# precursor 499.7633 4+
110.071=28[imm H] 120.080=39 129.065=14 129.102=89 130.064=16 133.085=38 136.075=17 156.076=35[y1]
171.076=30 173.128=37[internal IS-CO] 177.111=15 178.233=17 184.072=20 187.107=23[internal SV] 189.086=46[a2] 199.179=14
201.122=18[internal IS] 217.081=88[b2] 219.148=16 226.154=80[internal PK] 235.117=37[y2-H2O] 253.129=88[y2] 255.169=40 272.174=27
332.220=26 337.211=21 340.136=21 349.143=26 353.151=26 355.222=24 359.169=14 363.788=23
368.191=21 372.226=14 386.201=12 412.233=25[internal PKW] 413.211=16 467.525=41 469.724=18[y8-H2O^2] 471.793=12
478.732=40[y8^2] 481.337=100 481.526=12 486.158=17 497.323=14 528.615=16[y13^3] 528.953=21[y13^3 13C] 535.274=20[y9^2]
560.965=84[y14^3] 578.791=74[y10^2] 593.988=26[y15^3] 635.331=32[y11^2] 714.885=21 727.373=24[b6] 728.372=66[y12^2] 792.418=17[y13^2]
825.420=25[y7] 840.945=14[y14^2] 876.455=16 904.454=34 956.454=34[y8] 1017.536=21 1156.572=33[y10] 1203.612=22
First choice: TDVPKWISIMTERSVPH
Confidence in the match: 0.99
Molecular formula: C89H142N24O26S | Precursor mass error: -0.3 ppm | Intensity explained: 53% | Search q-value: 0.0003 | Neutral mass: 1995.024 Da

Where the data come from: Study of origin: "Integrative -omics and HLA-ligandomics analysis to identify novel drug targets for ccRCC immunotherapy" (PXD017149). Taxon: Homo sapiens. Protease treatment was omitted before the peptides were measured. The instrument was LTQ Orbitrap, and the fragmentation method was HCD.